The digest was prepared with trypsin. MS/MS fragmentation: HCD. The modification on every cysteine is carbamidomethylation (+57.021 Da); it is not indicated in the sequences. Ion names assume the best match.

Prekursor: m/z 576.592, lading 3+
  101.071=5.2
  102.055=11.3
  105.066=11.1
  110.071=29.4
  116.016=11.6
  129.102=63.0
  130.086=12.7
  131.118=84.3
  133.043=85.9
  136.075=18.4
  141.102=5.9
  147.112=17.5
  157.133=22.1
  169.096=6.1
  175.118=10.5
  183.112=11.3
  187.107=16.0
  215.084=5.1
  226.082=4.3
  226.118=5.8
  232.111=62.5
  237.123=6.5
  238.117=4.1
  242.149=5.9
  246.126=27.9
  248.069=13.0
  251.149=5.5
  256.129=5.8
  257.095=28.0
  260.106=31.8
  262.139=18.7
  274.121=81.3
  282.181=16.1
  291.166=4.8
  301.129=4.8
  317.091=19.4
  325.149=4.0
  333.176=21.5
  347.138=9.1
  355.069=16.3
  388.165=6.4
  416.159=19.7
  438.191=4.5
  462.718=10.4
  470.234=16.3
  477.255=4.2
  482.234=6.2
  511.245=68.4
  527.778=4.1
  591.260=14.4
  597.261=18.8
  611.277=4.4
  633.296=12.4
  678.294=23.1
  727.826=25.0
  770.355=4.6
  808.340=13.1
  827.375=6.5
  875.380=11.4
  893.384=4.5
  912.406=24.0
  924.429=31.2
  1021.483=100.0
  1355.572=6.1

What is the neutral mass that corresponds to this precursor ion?
Applying (m/z − 1.00728) × 3 yields 1726.754 Da.

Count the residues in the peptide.
Number of residues: 15.

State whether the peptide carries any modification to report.
The answer is no.

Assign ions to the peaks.
147.112 (y1 +K), 262.139 (y2 +D), 333.176 (y3 +A), 470.234 (y4 +H), 633.296 (y5 +Y), 770.355 (y6 +H), 827.375 (y7 +G), 924.429 (y8 +P), 462.718 (y8^2), 1021.483 (y9 +P), 511.245 (y9^2), 591.260 (y10^2 +C), 1355.572 (y12 +SS), 678.294 (y12^2), 727.826 (y13^2 +V), 274.121 (b2 +IC), 129.102 (y1-18), 130.086 (y1-17), 246.126 (a2), 169.096 (internal VS-18), 187.107 (internal VS), 232.111 (internal CV-28), 248.069 (internal SC), 260.106 (internal CV), 301.129 (internal HY), 347.138 (internal CVS), 438.191 (internal HYH), 110.071 (imm(H)), 133.043 (imm(C(cam))), 136.075 (imm(Y))

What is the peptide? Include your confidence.
ICVSSCPPGHYHADK
Confidence: confident, 99%

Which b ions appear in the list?
b2.

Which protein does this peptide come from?
Proprotein convertase subtilisin/kexin type 5 (PCSK5, Q92824), residues 669 to 683.

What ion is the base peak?
At m/z 1021.483: y9, corresponding to the last 9 residues (PPGHYHADK), charge 1+.